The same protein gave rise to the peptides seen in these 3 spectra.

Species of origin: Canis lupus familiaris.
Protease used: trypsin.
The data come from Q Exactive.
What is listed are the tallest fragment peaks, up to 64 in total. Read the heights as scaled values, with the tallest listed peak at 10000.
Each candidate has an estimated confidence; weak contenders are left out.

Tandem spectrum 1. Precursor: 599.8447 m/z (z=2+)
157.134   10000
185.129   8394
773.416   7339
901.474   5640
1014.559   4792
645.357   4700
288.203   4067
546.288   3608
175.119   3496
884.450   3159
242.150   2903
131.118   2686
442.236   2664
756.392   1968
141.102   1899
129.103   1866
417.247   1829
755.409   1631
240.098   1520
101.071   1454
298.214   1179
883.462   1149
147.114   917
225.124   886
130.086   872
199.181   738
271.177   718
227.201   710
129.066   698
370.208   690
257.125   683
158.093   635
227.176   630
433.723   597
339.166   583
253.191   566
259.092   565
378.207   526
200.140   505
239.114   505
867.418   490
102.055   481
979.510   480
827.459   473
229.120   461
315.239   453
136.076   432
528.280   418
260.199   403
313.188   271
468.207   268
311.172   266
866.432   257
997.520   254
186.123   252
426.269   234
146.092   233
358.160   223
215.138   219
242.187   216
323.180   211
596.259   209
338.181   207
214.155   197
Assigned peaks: 175.12: y1, 288.20: y2, 417.25: y3, 546.29: y4, 645.36: y5, 323.18: y5++, 773.42: y6, 901.47: y7, 1014.56: y8, 185.13: b2, 298.21: b3, 426.27: b4, 158.09: y1-NH3, 271.18: y2-NH3, 528.28: y4-H2O, 755.41: y6-H2O, 756.39: y6-NH3, 378.21: y6-H2O++, 883.46: y7-H2O, 884.45: y7-NH3, 442.24: y7-H2O++, 157.13: a2, 199.18: int. LL-CO, 214.16: int. LQ-CO, 227.18: int. LL, 229.12: int. VE, 242.15: int. LQ, 257.13: int. QQ, 259.09: int. EE, 358.16: int. VEE, 370.21: int. LQQ, 101.07: imm Q, 102.06: imm E
Sequence: ALLQQVEELR
Posterior probability: 99%

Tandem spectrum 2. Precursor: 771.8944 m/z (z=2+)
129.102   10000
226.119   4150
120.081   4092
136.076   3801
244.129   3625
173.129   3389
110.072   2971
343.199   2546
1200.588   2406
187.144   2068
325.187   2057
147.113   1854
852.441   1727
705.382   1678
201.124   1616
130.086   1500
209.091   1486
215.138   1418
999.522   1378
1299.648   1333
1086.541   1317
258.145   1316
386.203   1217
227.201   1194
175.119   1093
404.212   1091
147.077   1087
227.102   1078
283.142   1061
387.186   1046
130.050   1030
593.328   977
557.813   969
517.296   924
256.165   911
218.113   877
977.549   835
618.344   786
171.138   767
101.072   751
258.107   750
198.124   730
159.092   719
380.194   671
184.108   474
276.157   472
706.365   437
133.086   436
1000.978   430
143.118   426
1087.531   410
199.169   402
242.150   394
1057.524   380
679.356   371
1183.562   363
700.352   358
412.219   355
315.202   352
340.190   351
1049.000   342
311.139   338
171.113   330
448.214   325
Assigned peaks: 147.11: y1, 276.16: y2, 404.21: y3, 517.30: y4, 618.34: y5, 705.38: y6, 852.44: y7, 999.52: y8, 1086.54: y9, 1200.59: y10, 1299.65: y11, 244.13: b2, 343.20: b3, 129.10: y1-H2O, 130.09: y1-NH3, 258.15: y2-H2O, 386.20: y3-H2O, 387.19: y3-NH3, 1183.56: y10-NH3, 226.12: b2-H2O, 227.10: b2-NH3, 325.19: b3-H2O, 315.20: a3, 187.14: int. TL-CO, 215.14: int. TL, 242.15: int. LQ, 258.11: int. QE, 101.07: imm Q, 120.08: imm F
Sequence: DKVNSFFSTLQEK
Posterior probability: 99%

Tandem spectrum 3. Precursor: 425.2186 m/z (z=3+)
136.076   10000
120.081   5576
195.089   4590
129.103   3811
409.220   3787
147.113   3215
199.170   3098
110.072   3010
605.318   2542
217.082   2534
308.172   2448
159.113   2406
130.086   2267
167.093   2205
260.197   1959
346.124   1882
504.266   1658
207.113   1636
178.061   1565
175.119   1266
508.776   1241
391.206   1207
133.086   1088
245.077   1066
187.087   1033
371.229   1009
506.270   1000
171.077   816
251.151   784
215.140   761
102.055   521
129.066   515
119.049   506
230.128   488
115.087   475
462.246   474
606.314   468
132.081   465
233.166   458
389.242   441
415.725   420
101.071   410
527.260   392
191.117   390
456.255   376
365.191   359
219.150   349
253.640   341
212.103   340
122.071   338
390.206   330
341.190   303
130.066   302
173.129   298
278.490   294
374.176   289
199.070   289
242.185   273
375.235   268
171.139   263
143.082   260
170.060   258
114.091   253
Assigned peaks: 147.11: y1, 260.20: y2, 389.24: y3, 504.27: y4, 605.32: y5, 195.09: b2, 308.17: b3, 409.22: b4, 506.27: b5, 253.64: b5++, 129.10: y1-H2O, 130.09: y1-NH3, 242.19: y2-H2O, 371.23: y3-H2O, 391.21: b4-H2O, 167.09: a2, 199.07: int. TD-H2O, 215.14: int. LT, 217.08: int. TD, 245.08: int. DE, 251.15: int. HL, 346.12: int. TDE, 102.06: imm E, 110.07: imm H, 136.08: imm Y
Sequence: GHLTPYTDELK
Posterior probability: 99%

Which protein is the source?
Apolipoprotein A-IV (APOA4, E2RE76).

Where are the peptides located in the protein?
GHLTPYTDELK (193-203), ALLQQVEELR (311-320), DKVNSFFSTLQEK (343-355).

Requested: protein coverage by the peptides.
34/378 residues (9%).